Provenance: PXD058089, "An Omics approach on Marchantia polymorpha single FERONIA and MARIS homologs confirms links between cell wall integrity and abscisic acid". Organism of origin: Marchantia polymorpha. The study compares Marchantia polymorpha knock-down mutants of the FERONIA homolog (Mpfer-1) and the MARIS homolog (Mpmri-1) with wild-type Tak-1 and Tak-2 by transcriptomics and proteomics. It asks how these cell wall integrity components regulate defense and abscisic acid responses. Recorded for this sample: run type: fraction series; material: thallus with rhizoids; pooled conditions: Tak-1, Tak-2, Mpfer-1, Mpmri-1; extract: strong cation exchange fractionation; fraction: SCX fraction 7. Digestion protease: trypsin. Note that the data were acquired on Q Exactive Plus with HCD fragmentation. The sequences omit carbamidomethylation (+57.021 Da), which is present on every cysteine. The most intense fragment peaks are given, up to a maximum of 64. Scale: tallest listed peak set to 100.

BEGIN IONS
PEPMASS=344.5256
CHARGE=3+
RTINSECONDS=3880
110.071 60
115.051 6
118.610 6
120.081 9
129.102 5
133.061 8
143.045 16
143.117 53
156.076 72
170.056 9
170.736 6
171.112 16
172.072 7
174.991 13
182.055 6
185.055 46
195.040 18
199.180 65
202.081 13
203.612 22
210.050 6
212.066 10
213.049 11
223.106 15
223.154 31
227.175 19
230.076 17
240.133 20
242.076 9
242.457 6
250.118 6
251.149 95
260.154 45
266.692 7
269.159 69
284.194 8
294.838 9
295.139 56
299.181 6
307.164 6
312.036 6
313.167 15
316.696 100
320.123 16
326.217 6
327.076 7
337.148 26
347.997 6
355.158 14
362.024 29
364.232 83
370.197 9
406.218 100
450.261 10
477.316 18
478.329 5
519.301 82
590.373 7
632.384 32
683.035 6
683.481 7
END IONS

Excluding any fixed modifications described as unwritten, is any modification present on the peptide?
None.

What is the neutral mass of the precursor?
1030.555 Da, found by subtracting 1.00728 from the m/z and multiplying the difference by 3.

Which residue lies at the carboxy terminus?
Histidine (H).

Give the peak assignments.
156.076 → y1 +H
269.159 → y2 +I
406.218 → y3 +H
203.612 → y3²⁺
519.301 → y4 +L
260.154 → y4²⁺
632.384 → y5 +L
316.696 → y5²⁺
230.076 → b2 +DN
251.149 → y2-H2O
212.066 → b2-H2O
213.049 → b2-NH3
202.081 → a2
143.117 → internal GL-CO
171.112 → internal GL
172.072 → internal NG
199.180 → internal LL-CO
227.175 → internal LL
284.194 → internal GLL
364.232 → internal LLH
477.316 → internal LLLH
110.071 → imm. H

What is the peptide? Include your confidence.
DNGLLLHIH (prob. 99%)

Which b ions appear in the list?
b2.